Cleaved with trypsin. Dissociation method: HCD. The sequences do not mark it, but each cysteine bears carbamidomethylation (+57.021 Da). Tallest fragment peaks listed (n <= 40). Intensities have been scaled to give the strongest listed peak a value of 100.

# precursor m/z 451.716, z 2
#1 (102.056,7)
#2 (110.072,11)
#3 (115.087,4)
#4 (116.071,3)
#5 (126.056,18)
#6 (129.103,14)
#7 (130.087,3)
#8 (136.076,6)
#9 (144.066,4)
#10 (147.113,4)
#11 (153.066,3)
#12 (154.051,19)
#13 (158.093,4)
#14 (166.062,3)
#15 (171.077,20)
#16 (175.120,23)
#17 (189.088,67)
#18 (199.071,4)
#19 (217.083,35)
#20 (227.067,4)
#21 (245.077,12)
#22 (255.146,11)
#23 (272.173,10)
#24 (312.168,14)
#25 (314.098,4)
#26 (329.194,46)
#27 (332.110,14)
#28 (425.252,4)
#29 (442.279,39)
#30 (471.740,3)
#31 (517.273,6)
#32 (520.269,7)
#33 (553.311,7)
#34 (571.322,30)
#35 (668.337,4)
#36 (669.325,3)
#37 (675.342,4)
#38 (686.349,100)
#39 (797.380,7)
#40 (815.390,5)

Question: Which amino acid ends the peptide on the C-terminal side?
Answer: The residue is arginine (R).

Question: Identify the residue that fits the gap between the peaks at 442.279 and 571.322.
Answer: The observed gap, 129.043, agrees with the residue mass of glutamate (E), 129.043.

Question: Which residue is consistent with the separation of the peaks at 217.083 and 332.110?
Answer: For a gap of 115.027, the match is aspartate (D), with residue mass 115.027.

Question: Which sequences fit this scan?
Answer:
1. SEDELGPR - 99%

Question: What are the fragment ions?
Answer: 102.056 E immonium; 158.093 y1-NH3+; 175.120 y1+; 189.088 a2+; 199.071 b2-H2O+; 217.083 b2+; 227.067 int. ED-H2O; 245.077 int. ED; 255.146 y2-NH3+; 272.173 y2+; 312.168 y3-NH3+; 314.098 b3-H2O+; 329.194 y3+; 332.110 b3+; 425.252 y4-NH3+; 442.279 y4+; 553.311 y5-H2O+; 571.322 y5+; 668.337 y6-H2O+; 669.325 y6-NH3+; 686.349 y6+; 797.380 y7-H2O+; 815.390 y7+

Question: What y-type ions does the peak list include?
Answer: y1, y2, y3, y4, y5, y6 and y7.

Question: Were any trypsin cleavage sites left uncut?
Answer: None.

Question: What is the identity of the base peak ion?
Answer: m/z 686.349 is due to y6+, that is, the last 6 residues (DELGPR), charge 1+.

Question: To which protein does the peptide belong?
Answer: Astrotactin-2 (Astn2, Q80Z10, Mus musculus), residues 1267 to 1274; it is shared, with other genes numbering 3.